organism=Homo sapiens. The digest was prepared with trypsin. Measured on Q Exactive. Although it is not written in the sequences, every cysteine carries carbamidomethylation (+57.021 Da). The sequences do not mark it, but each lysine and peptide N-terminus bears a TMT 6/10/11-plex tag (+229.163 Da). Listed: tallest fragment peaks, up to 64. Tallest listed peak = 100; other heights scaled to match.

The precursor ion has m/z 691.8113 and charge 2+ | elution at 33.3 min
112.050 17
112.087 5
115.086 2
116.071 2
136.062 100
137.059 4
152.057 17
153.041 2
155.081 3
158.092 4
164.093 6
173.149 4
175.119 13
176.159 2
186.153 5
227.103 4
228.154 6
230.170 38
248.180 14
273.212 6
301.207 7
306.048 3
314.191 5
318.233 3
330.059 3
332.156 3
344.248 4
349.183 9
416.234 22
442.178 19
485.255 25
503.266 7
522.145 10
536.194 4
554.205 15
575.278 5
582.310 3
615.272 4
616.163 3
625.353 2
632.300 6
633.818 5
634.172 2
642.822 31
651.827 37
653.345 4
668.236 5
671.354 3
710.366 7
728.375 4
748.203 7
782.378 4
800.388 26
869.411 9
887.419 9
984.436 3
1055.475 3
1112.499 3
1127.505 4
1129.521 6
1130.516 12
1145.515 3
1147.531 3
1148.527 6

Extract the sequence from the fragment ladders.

Taking the precursor at m/z 691.8113 with its charge of 2+, we get a neutral mass of 1381.608 Da.

For the y series, read from the C-terminus and start from water plus a proton (19.018):
y1 175.119: +156.101 = R
y3 349.183: +174.064 = tentatively S + S
y5 575.278: +226.095 = a gap that fits E + P (order open)
y6 632.300: +57.022 = G
y8 800.388: +168.088 = a gap that fits A + P (order open)
Step from the last y ion to MH+: 582.23 = an open gap

The b series is read from the N-terminus and starts from a proton (1.007):
b1 301.207: +300.200 = A with the terminal +229.16
b2 416.234: +115.027 = D

Between the cleavages of b 416.234 and y 800.388, by the precursor mass: 167.00 = S(+79.97)

Together the steps give ADS(+79.97)[gap 168.088]G[gap 226.095][gap 174.064]R, with each open stretch written as its mass.

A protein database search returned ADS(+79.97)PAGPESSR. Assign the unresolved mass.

Gap 168.088 -> PA (168.090)
Gap 226.095 -> PE (226.095)
Gap 174.064 -> SS (174.064)
The peptide's calculated mass is 1381.608 Da.

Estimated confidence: high
Ions assigned:
whole tag 230.170
parent-H3PO4++ 642.822
y8+ 800.388
b3-H3PO4+ 485.255
b2+ 416.234
y1+ 175.119
y3+ 349.183
y9-H3PO4+ 869.411
b6-H3PO4+ 710.366
b1+ 301.207
a1+ 273.212
y6+ 632.300
y5+ 575.278
R-NH3 immonium 112.087
y8-H2O+ 782.378
y1-NH3+ 158.092
y6-NH3+ 615.272
b5-H3PO4+ 653.345
b4-H3PO4+ 582.310
y10-H3PO4+ 984.436
y3-NH3+ 332.156